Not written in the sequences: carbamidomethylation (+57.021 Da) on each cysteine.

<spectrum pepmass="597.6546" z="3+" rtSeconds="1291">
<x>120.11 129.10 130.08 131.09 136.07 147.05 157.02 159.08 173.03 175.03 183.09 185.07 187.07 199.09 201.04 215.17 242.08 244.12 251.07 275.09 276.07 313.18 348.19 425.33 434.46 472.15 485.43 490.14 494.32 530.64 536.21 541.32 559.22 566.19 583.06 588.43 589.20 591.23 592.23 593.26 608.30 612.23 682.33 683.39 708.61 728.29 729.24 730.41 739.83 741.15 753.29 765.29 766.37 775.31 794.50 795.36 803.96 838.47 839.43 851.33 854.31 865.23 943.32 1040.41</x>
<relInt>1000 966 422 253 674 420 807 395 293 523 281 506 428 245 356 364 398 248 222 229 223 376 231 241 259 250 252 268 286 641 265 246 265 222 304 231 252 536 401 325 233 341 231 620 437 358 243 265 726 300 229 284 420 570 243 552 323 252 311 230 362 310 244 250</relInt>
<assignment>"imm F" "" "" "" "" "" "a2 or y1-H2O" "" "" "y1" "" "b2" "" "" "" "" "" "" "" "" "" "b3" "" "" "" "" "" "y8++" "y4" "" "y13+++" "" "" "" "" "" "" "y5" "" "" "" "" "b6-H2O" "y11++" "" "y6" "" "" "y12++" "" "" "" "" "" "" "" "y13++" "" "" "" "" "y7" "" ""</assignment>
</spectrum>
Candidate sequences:
1. ALQLCNIIHHPTFAR	very strong, 99%
Molecular formula: C80H127N25O20S | Calculated monoisotopic mass: 1789.9410 Da | Mass error: +0.5 ppm | Share of listed intensity explained: 30% | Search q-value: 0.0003

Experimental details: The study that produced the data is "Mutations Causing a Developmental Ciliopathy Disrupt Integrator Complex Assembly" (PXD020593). Species listed for the study: Drosophila melanogaster and Homo sapiens. The sample: strain: S2. Protease for the digest: trypsin. The instrument in this experiment was Orbitrap Fusion. MS2 resolution: low (0.5 m/z tolerance).